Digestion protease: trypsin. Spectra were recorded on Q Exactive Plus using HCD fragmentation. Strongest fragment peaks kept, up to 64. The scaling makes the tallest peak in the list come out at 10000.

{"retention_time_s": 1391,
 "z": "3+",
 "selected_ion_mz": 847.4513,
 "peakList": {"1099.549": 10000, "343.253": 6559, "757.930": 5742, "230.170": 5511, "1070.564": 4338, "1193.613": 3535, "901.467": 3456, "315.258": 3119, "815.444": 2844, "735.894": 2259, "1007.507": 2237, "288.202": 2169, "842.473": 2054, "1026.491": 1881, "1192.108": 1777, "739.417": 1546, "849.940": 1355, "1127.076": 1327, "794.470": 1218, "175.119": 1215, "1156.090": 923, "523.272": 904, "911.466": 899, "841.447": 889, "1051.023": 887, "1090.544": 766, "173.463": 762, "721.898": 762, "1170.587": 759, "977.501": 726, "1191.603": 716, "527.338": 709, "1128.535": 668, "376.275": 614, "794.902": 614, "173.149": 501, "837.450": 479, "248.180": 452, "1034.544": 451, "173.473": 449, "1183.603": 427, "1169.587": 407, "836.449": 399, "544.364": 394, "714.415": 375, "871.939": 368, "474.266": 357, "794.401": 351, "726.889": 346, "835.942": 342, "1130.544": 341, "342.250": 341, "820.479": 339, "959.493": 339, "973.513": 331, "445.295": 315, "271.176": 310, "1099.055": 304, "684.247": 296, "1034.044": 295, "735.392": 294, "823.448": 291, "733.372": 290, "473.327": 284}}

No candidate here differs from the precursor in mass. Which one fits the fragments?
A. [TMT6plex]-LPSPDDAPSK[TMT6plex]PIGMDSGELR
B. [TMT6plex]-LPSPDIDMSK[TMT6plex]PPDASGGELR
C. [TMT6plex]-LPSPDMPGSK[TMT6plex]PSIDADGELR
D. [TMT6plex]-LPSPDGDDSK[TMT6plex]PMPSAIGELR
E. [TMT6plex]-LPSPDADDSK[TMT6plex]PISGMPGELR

Choose D, [TMT6plex]-LPSPDGDDSK[TMT6plex]PMPSAIGELR. How many b and y ions match? 13 for A, 14 for B, 14 for C, 23 for D and 14 for E.

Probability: 99%
Fragment annotation:
  175.119 y1
  230.170 intact tag
  271.176 y2-NH3
  288.202 y2
  315.258 a1
  343.253 b1
  445.295 int SK[TMT6plex]
  474.266 y4
  527.338 b3
  714.415 y11 2+
  726.889 b10-H2O 2+
  733.372 y19 3+
  735.894 b10 2+
  739.417 b5
  757.930 y12 2+
  815.444 y13 2+
  841.447 parent-H2O 3+
  842.473 y8
  849.940 b12 2+
  901.467 y15 2+
  911.466 b7
  973.513 y9
  977.501 b15 2+
  1007.507 y17 2+
  1026.491 b8
  1034.044 b16 2+
  1034.544 b16 2+ isotope
  1051.023 y18 2+
  1070.564 y10
  1090.544 y19-H2O 2+
  1099.549 y19 2+
  1127.076 b18 2+